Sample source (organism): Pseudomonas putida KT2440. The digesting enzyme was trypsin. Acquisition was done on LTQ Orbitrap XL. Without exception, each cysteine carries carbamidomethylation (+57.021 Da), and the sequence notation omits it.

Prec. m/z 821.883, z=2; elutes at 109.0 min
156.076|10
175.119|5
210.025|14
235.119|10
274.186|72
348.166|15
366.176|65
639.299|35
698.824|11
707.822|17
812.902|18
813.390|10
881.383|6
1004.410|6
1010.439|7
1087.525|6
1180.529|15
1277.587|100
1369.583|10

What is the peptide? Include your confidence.
LDHPGLEFQCGDVR (99%)

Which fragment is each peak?
| m/z | ion |
|---|---|
| 175.119 | y1 |
| 235.119 | internal HP |
| 274.186 | y2 |
| 348.166 | b3-H2O |
| 366.176 | b3 |
| 639.299 | y11++ |
| 698.824 | y12-H2O++ |
| 707.822 | y12++ |
| 881.383 | y7 |
| 1010.439 | y8 |
| 1180.529 | y10 |
| 1277.587 | y11 |
| 1369.583 | b12 |

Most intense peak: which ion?
Peak at m/z 1277.587, assigned y11: the last 11 residues (PGLEFQCGDVR), charge 1+.

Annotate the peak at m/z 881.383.
m/z 881.383, ion y7, the last 7 residues (FQCGDVR), charge 1+.

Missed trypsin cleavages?
None.

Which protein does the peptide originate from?
SAM-dependent methyltransferase (PP_5469, A0A140FW18), residues 244 to 257.